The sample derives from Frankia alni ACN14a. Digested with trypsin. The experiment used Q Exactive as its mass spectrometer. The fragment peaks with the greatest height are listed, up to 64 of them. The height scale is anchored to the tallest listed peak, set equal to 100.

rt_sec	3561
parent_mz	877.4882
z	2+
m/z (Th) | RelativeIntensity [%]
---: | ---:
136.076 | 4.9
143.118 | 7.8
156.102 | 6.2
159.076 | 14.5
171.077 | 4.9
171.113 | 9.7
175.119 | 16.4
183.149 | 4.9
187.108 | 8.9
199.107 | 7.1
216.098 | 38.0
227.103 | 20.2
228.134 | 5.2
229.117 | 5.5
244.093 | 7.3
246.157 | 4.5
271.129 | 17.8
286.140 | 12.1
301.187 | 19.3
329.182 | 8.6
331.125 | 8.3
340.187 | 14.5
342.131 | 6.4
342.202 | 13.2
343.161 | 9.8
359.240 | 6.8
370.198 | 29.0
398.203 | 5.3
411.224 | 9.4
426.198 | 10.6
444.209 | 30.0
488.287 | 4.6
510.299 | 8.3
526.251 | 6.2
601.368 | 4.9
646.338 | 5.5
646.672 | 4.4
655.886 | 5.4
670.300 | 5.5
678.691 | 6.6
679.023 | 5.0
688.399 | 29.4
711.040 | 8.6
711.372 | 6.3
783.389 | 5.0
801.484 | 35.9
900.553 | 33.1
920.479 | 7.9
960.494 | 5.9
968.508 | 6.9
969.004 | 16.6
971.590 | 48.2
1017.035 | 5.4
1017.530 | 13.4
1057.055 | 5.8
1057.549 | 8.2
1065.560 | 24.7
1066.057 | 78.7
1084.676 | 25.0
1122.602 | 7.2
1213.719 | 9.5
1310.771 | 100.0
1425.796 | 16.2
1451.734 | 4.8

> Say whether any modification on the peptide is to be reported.
None.

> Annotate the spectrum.
1310.771 y12+; 971.590 y9+; 216.098 b3+; 801.484 y7+; 900.553 y8+; 444.209 b5+; 688.399 y6+; 1084.676 y10+; 227.103 internal-PE; 301.187 a4+; 175.119 y1+; 1425.796 y13+; 340.187 internal-PEL; 159.076 b2+; 286.140 internal-GLD; 426.198 b5-H2O+; 343.161 internal-GGLD; 171.113 internal-GL; 1213.719 y11+; 411.224 internal-PELA; 329.182 b4+; 143.118 internal-GL-CO; 199.107 internal-PE-CO; 359.240 y3+; 342.131 internal-DPE; 670.300 b7+; 229.117 internal-LD; 655.886 y12++; 228.134 internal-GGL; 783.389 b8+; 601.368 y5+; 488.287 y4+; 246.157 y2+

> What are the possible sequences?
TGGLDPELAVISLEIAR
Conf.: 0.99
Next best: none close

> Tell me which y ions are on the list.
y1, y2, y3, y4, y5, y6, y7, y8, y9, y10, y11, y12 and y13.

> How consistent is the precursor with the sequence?
Since the calculated m/z is 877.4884, the error works out to -0.2 ppm.

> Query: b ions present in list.
b2, b3, b4, b5, b7 and b8.